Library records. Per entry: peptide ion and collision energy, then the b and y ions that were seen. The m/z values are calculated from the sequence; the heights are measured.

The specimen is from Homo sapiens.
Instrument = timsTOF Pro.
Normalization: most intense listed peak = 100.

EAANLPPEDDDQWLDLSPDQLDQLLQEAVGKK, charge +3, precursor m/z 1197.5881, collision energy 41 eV
272.124	63	b3
386.167	77	b4
431.298	22	y4
499.251	61	b5
759.436	16	y7
822.399	72	b8
884.976	100	y16 2+
1052.453	34	b10
1148.613	79	y20 2+
1385.182	58	y24 2+
1498.230	78	y26 2+
1546.757	50	y27 2+

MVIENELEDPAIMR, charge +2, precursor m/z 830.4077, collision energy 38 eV
231.116	59	b2
306.159	40	y2
473.243	29	b4
587.286	43	b5
587.333	100	y5
702.360	61	y6
716.328	48	b6
829.412	35	b7
831.403	54	y7
944.487	38	y8
958.455	36	b8
1073.530	32	y9
1170.535	33	b10
1187.573	40	y10
1316.615	37	y11
1354.656	5	b12
1429.699	37	y12

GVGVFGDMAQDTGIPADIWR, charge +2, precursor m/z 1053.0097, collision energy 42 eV
361.198	100	y2
474.282	44	y3
589.309	35	y4
632.304	50	b7
757.399	71	y6
834.381	38	b9
927.505	15	y8
1143.579	26	y10
1342.675	37	y12
1348.620	32	b14

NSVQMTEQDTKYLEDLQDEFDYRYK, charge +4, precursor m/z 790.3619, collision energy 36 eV
629.341	50	y4
744.367	72	y5
867.404	100	y13 2+
948.438	44	b16 2+
1012.984	75	y15 2+
1135.505	81	y8
1300.095	56	y20 2+

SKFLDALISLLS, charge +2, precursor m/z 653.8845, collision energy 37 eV
219.134	100	y2
332.218	41	y3
363.203	78	b3
476.287	33	b4
591.314	22	b5
645.418	29	y6
662.351	43	b6
716.455	37	y7
775.435	81	b7
888.519	6	b8
975.551	33	b9
1088.635	55	b10